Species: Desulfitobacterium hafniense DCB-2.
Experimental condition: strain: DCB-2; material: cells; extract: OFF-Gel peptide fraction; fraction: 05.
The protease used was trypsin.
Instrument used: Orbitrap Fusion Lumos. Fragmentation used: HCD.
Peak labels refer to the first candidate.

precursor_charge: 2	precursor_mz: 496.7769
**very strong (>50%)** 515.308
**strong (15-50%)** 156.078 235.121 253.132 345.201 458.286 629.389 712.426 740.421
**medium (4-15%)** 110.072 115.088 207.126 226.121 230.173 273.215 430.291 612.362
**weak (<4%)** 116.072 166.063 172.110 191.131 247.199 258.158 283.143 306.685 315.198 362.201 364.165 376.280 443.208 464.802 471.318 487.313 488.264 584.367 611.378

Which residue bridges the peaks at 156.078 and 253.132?
The separation is 97.054, consistent with proline (P) at residue mass 97.053.

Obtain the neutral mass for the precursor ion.
It comes to 991.539 Da, via (m/z − 1.00728) × 2.

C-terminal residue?
Histidine [H].

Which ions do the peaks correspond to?
Imm-H (110.072), y_1 (156.078), internal PQ (226.121), tag ion (230.173), y_2-H2O (235.121), y_2 (253.132), internal GPQ (283.143), b_1 (345.201), y_3-NH3 (364.165), a_2 (430.291), b_2 (458.286), a_3 (487.313), precursor-NH3++ (488.264), b_3 (515.308), a_4 (584.367), b_4 (612.362), a_5 (712.426), b_5 (740.421)

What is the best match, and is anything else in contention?
  [TMT6plex]-DLGPQPH - very strong, 99%

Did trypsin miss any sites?
There are none.